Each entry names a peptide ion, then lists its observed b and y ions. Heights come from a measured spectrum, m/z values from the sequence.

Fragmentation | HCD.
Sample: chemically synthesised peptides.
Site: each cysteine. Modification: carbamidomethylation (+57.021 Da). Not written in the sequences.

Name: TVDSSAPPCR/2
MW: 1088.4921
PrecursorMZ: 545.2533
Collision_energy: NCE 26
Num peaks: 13
175.1190 38 y1
201.1234 503 b2
316.1503 158 b3
335.1496 35 y2
403.1823 56 b4
432.2024 84 y3
445.1953 38 y8^2+
529.2551 999 y4
561.2515 64 b6
600.2922 247 y5
687.3243 182 y6
774.3563 253 y7
889.3832 930 y8

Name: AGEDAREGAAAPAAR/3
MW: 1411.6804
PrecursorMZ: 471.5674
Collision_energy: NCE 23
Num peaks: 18
129.0659 187 b2
207.6266 474 y4^2+
243.1452 106 y5^2+
258.1085 64 b3
414.2459 999 y4
429.1910 209 b9^2+
464.7096 539 b10^2+
485.2831 219 y5
500.2281 261 b11^2+
520.7834 189 y11^2+
556.3202 152 y6
578.2969 610 y12^2+
642.8182 492 y13^2+
671.3289 738 y14^2+
786.3376 95 b8
857.3748 115 b9
928.4119 134 b10
999.4490 124 b11

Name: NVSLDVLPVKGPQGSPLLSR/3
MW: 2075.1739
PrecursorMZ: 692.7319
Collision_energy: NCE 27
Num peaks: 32
175.1190 11 y1
214.1186 87 b2
262.1510 10 y2
293.1896 8 y5^2+
301.1506 127 b3
375.2350 7 y3
414.2347 65 b4
477.7720 13 y9^2+
506.2827 12 y10^2+
529.2617 66 b5
570.3302 129 y11^2+
585.3719 42 y5
619.8644 23 y12^2+
628.3301 74 b6
668.3908 999 y13^2+
672.4039 11 y6
674.3852 7 b13^2+
724.9328 649 y14^2+
729.4254 36 y7
741.4141 51 b7
774.4670 267 y15^2+
831.9805 724 y16^2+
857.4839 9 y8
888.5225 204 y17^2+
932.0386 228 y18^2+
937.5353 5 b9
954.5367 42 y9
1011.5582 122 y10
1122.6517 6 b11
1139.6531 17 y11
1238.7216 5 y12
1335.7743 25 y13

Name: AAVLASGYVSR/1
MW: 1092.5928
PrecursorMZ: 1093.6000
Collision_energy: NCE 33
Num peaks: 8
175.1190 936 y1
242.1499 846 b3
355.2340 785 b4
426.2711 430 b5
581.3042 354 y5
668.3362 410 y6
733.3879 999 b8
832.4564 448 b9